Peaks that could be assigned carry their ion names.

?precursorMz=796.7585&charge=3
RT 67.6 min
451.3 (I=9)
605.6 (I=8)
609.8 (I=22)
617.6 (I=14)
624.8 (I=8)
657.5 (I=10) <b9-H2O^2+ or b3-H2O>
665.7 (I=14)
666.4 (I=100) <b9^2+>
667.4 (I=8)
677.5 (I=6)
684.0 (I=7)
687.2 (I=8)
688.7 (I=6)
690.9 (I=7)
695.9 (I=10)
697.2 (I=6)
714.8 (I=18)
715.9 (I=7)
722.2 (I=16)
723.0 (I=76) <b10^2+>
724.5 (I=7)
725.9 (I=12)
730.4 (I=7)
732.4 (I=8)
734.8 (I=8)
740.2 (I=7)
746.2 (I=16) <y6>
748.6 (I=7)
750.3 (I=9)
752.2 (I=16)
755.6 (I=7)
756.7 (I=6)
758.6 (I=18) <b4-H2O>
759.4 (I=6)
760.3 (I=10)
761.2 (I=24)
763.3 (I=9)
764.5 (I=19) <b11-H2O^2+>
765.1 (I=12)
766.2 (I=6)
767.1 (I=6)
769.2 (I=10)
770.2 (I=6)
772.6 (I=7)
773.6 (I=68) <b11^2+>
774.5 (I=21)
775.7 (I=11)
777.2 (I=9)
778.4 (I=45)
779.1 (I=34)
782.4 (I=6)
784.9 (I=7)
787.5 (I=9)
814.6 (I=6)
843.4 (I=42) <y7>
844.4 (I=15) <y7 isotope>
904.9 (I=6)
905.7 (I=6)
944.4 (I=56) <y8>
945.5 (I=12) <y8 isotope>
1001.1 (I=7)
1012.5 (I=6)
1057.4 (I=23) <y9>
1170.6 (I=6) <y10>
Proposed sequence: [+304.2071]-ELQTEQGQLLTPEEVVDR - fairly confident, 90%
Elemental formula: C96[13C]7H171N25[15N]2O37
Calculated monoisotopic mass: 2387.2505 Da
Error: +1.3 ppm
Cleavages seen: 5 of 17
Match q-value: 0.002
Species: Homo sapiens
Observed mass: 2387.254 Da
Order not shown by the fragments: E1-Q8, E13-R18

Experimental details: The sample was taken from Homo sapiens. Experimental condition: material: retina (macular punch inferior to fovea); mixed in multiplex: post-mortem interval 12 h and 18 h, 7 donors; fraction: high pH fraction 17% acetonitrile. Cleaved with trypsin. For these measurements the instrument was Orbitrap Eclipse and fragmentation was done by CID. Fragments were measured at unit resolution, so match them within 0.5 m/z.